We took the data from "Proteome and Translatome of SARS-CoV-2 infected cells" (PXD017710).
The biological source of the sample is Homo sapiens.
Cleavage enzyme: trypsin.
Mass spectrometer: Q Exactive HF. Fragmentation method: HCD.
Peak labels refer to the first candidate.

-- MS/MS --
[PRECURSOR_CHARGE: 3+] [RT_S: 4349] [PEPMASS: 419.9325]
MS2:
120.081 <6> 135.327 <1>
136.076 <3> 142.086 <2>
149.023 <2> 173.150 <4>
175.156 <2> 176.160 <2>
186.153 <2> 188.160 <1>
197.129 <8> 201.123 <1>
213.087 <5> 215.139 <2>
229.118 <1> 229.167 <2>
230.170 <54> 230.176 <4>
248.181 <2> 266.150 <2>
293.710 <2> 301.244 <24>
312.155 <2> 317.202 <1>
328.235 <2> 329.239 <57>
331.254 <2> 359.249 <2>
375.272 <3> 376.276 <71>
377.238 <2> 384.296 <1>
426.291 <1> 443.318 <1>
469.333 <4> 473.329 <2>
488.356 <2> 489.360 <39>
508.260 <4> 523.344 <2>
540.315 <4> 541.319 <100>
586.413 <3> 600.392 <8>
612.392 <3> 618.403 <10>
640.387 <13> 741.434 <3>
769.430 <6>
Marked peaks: [(541.319, "b3+"), (376.276, "y1+"), (329.239, "b1+"), (230.170, "tag ion"), (489.360, "y2+"), (301.244, "a1+"), (640.387, "b4+"), (618.403, "y3+"), (600.392, "y3-H2O+"), (769.430, "b5+"), (213.087, "internal PD"), (741.434, "a5+"), (612.392, "a4+"), (359.249, "y1-NH3+"), (312.155, "internal PDV"), (426.291, "b2+"), (201.123, "internal VE-CO"), (229.118, "internal VE")]
Proposed sequence: [TMT6plex]-VPDVELK[TMT6plex] (0.50) or [TMT6plex]-VPDVEIK[TMT6plex] (0.50)
Mass alone cannot separate the I and L versions.
Observed mass: 1256.776 Da